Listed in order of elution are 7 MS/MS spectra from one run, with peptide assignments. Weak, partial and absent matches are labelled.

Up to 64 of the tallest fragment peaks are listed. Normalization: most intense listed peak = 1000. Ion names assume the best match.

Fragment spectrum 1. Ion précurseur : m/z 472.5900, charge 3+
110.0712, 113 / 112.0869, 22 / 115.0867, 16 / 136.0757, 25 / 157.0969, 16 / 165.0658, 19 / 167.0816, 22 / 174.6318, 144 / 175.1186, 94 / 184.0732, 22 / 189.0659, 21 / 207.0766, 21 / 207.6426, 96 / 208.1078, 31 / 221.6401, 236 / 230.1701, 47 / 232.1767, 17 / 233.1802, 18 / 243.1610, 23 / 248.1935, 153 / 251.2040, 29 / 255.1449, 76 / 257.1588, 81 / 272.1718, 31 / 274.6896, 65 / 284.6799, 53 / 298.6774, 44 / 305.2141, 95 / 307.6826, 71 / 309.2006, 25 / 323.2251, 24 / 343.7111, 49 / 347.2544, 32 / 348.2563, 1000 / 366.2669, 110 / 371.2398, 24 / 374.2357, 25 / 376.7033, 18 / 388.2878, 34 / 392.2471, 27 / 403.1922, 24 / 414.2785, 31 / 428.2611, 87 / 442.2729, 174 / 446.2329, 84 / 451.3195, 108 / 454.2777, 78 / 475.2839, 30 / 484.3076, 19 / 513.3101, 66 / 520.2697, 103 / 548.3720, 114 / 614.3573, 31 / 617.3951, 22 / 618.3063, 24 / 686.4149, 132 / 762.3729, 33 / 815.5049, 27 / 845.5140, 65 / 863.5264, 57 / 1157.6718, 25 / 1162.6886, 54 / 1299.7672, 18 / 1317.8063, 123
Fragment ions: immonium H (110.0712); b1++ (221.6401); b2++ (257.1588); y2++ (274.6896); b3-H2O++ (298.6774); intact tag (305.2141); b3++ (307.6826); y3-H3PO4++ (309.2006); a1 (414.2785); b1 (442.2729); y1 (451.3195); b2 (513.3101); y2 (548.3720); b3 (614.3573); y3-H3PO4 (617.3951)
ID: [TMTpro]-HATSS[Phospho]PK[TMTpro] (prob. 90%) or [TMTpro]-HATS[Phospho]SPK[TMTpro] (prob. 5%)
Too few site-determining ions to place the modification firmly.

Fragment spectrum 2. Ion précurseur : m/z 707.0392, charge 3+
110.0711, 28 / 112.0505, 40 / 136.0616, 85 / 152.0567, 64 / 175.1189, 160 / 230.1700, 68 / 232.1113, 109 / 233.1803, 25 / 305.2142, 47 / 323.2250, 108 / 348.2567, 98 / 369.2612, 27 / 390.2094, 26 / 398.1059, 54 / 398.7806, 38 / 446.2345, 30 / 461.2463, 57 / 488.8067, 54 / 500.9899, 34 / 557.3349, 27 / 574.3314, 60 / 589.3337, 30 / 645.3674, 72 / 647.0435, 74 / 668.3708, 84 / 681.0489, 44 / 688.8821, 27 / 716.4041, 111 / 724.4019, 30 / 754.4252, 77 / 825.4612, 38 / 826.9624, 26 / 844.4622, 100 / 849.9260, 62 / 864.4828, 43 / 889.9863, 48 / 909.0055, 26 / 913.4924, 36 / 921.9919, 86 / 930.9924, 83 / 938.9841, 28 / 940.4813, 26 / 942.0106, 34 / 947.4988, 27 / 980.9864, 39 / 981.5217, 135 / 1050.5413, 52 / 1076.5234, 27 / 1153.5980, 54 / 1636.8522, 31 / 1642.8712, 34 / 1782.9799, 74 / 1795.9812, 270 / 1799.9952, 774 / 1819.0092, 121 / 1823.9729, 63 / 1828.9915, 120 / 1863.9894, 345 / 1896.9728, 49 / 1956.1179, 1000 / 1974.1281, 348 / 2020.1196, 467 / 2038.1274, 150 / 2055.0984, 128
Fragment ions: immonium H (110.0711); y1 (175.1189); intact tag (305.2142); b1++ (369.2612); y3 (390.2094); y4 (461.2463); y5 (574.3314); b5-H3PO4++ (589.3337); y6 (645.3674); b7-H3PO4++ (688.8821); y7 (716.4041); b8-H3PO4++ (724.4019); y8 (844.4622); y9 (981.5217); y10-H3PO4 (1050.5413)
ID: [TMTpro]-K[TMTpro]SM[Oxidation]S[Phospho]HQAAIASQR (prob. 80%) or [TMTpro]-K[TMTpro]S[Phospho]M[Oxidation]SHQAAIASQR (prob. 10%)
Too few site-determining ions to place the modification firmly.

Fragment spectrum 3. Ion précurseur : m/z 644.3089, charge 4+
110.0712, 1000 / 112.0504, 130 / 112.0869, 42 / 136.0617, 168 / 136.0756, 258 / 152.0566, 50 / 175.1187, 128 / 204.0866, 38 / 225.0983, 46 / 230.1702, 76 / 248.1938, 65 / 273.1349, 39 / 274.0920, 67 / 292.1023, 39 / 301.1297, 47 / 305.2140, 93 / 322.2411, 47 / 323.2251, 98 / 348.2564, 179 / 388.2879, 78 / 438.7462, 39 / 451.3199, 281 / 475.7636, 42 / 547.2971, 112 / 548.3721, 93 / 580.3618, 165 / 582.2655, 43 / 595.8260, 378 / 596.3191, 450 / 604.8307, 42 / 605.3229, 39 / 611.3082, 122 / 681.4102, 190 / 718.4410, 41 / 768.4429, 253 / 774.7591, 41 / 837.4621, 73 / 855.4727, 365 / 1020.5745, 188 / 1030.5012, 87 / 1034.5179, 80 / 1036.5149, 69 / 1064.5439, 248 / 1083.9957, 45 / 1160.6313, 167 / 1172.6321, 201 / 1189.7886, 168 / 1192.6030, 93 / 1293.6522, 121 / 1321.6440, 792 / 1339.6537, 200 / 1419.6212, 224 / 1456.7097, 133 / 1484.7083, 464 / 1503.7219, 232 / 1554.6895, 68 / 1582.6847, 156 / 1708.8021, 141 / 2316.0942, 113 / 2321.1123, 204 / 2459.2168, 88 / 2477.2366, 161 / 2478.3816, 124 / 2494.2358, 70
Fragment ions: immonium H (110.0712); immonium R-NH3 (112.0869); immonium Y (136.0756); HS internal (225.0983); YH-CO internal (273.1349); YH internal (301.1297); intact tag (305.2140); y1 (451.3199); y2 (580.3618); y3 (681.4102); y4 (768.4429); y5-H2O (837.4621); y5 (855.4727); b6-H3PO4 (1064.5439); b7-H3PO4 (1192.6030); b8-H3PO4 (1321.6440); b8 (1419.6212); b9-H3PO4 (1484.7083); a9 (1554.6895); b9 (1582.6847); b11-H3PO4 (1708.8021)
ID: [TMTpro]-RQQYS[Phospho]DQEYHSSTEK[TMTpro] (prob. 99%)

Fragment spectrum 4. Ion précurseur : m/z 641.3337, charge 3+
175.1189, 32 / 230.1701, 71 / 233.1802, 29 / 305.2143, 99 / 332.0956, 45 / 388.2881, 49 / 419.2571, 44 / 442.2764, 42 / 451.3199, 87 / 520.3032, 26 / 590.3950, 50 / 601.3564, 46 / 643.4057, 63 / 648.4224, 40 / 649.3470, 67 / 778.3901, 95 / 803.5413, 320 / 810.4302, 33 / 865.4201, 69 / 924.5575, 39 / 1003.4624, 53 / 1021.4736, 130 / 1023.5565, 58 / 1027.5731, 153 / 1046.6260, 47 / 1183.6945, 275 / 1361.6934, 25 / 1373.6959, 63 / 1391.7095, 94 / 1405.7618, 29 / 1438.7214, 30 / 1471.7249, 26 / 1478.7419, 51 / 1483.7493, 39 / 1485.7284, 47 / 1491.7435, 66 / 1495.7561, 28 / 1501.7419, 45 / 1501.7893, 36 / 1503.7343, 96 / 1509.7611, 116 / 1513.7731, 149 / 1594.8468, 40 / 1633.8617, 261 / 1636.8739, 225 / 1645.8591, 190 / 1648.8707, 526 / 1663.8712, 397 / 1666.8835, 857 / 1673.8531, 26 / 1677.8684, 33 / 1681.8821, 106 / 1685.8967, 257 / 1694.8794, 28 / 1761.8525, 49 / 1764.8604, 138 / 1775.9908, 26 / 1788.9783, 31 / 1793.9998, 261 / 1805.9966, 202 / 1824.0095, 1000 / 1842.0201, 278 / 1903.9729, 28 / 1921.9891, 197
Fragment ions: intact tag (305.2143); b1 (419.2571); y1 (451.3199); b2 (520.3032); y2-NH3 (590.3950); b3 (649.3470); b4 (778.3901); y4 (803.5413); b5 (865.4201); b7-H3PO4 (1021.4736); y7-H3PO4 (1046.6260); b10-H3PO4 (1373.6959); y10-H3PO4 (1405.7618); y10-H2O (1485.7284); y10 (1503.7343); prec (1921.9891)
ID: [TMTpro]-NTEESSS[Phospho]PVRK[TMTpro] (prob. 75%) or [TMTpro]-NTEESS[Phospho]SPVRK[TMTpro] (prob. 10%)
Too few site-determining ions to place the modification firmly.

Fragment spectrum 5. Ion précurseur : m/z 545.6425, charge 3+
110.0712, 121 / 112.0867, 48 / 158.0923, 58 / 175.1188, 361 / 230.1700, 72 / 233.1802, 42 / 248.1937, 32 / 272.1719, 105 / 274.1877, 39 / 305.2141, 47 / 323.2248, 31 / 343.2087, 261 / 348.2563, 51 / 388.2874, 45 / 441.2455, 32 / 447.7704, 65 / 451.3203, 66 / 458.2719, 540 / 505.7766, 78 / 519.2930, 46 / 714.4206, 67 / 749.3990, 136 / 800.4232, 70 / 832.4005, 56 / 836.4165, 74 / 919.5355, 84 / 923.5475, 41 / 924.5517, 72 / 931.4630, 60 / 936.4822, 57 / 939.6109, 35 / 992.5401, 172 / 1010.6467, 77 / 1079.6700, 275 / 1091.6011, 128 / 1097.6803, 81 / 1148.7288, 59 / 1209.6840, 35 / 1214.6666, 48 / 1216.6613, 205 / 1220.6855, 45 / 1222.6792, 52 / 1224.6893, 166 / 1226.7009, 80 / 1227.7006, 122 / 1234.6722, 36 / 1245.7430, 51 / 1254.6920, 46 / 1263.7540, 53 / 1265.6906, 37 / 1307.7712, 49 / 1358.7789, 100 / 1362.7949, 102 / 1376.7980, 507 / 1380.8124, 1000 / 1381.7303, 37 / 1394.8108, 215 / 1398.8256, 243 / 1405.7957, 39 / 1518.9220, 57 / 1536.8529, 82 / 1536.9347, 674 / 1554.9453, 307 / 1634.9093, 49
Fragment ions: immonium R-NH3 (112.0867); y1-NH3 (158.0923); y1 (175.1188); y2 (274.1877); intact tag (305.2141); y3-H2O (343.2087); y4-NH3 (441.2455); y4 (458.2719); y8-H3PO4 (800.4232); b3 (939.6109); b4 (1010.6467); b5-H3PO4 (1079.6700); b7-H3PO4 (1263.7540); prec (1634.9093)
ID: [TMTpro]-K[TMTpro]TTAS[Phospho]PSVR (prob. 99%)

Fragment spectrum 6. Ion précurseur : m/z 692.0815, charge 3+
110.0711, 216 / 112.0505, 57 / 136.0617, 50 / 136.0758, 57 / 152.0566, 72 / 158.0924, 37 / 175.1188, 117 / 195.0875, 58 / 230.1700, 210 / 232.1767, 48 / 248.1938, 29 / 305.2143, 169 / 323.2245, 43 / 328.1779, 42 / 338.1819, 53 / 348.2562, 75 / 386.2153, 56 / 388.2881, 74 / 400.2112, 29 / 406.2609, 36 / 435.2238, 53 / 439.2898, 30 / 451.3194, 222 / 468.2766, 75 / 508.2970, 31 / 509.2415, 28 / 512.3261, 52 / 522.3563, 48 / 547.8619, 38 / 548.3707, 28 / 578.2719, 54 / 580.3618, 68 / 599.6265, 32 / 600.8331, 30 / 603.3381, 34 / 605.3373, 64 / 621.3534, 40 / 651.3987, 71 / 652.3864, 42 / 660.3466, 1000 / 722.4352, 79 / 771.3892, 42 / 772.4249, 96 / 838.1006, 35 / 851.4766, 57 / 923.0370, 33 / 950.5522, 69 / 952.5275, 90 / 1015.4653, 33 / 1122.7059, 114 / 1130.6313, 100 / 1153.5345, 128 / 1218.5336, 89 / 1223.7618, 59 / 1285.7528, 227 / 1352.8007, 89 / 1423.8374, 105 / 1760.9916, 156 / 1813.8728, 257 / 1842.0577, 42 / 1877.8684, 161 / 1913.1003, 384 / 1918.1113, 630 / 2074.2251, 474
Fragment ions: intact tag (305.2143); b1 (406.2609); y1 (451.3194); b4++ (512.3261); y2 (580.3618); y3 (651.3987); y4 (722.4352); y5 (851.4766); y6 (952.5275); b5 (1122.7059); b6 (1223.7618); b7 (1352.8007); b8 (1423.8374); prec (2074.2251)
ID: [TMTpro]-TK[TMTpro]QGVTEAAEK[TMTpro] (prob. 90%)

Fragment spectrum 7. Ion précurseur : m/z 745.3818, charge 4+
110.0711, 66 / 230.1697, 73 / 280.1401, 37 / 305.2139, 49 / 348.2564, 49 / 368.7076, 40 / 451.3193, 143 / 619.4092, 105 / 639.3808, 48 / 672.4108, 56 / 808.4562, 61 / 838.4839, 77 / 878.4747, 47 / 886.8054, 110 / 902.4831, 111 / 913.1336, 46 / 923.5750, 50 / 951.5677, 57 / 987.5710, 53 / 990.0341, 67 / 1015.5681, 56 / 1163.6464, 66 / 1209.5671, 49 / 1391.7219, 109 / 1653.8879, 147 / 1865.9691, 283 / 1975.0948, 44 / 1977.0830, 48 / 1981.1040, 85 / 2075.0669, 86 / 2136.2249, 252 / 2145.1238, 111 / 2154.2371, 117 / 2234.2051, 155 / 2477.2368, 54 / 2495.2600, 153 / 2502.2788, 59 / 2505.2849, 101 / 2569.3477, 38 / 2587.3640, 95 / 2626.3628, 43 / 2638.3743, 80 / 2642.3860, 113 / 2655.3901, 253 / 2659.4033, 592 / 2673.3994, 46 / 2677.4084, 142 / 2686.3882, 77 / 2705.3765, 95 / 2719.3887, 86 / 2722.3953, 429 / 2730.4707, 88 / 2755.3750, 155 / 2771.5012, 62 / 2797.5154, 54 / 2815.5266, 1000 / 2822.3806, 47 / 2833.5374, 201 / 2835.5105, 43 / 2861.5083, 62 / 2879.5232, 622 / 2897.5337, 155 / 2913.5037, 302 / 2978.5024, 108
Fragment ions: intact tag (305.2139); b3++ (368.7076); y1 (451.3193); y3 (639.3808); b3-CH4SO (672.4108); b5-H3PO4 (902.4831); y16++ (990.0341); b6-H3PO4 (1015.5681); y13 (1653.8879); y15 (1865.9691); y18-H3PO4 (2145.1238); prec (2978.5024)
ID: [TMTpro]-M[Oxidation]QRPS[Phospho]LPDLSRPNTTSGTGMK[TMTpro] (prob. 80%) or something else (prob. 20%)

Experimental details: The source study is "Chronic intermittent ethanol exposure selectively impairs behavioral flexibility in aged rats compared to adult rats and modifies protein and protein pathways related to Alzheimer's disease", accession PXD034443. The sample analysed here came from Rattus norvegicus. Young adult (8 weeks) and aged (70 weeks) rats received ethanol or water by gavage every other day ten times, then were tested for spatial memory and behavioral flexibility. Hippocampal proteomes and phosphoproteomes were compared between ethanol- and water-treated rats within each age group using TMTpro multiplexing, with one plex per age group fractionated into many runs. Conditions of this sample: material: hippocampus; time: aged (70 weeks old at start); extract: phosphopeptide enrichment; tmt mix: ethanol gavage and water gavage rats; fraction: 4. Protease used: trypsin. Spectrometer: Q Exactive HF.